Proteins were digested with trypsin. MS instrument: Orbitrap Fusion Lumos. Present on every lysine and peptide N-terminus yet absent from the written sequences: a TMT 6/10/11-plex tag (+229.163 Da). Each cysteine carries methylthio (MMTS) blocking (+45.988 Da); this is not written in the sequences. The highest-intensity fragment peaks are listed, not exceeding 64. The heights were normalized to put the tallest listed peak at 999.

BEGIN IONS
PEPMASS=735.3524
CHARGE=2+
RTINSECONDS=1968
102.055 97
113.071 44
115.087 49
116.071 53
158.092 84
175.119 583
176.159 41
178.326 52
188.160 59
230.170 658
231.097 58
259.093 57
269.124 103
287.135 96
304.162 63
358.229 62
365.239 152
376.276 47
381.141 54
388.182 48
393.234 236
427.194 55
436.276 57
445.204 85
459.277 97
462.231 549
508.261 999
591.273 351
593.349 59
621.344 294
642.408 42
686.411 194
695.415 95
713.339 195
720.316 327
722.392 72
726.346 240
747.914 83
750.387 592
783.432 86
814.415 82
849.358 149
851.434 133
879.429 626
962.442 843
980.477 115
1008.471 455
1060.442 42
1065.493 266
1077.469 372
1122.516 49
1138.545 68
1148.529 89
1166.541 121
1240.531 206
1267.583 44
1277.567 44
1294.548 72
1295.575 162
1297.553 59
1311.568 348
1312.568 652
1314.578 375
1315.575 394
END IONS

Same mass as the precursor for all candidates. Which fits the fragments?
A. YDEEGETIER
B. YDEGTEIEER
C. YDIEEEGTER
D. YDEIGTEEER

C, i.e. YDIEEEGTER. Tally of matched b and y ions: 8 for A, 8 for B, 17 for C and 10 for D.

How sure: high
Peak assignments: y1 (175.119), y2 (304.162), y4 (462.231), y5 (591.273), y6 (720.316), y7 (849.358), y8 (962.442), y9 (1077.469), b1 (393.234), b2 (508.261), b3 (621.344), b4 (750.387), b5 (879.429), b6 (1008.471), b7 (1065.493), b8 (1166.541), b9 (1295.575), y1-17 (158.092), y2-17 (287.135), y3-17 (388.182), y4-17 (445.204), y9-17 (1060.442), b8-18 (1148.529), b9-18 (1277.567), a1 (365.239), a3 (593.349), a4 (722.392), a5 (851.434), a6 (980.477), a8 (1138.545), a9 (1267.583), parent-18^2+ (726.346), TE internal (231.097), EE internal (259.093), E immonium (102.055), whole tag (230.170)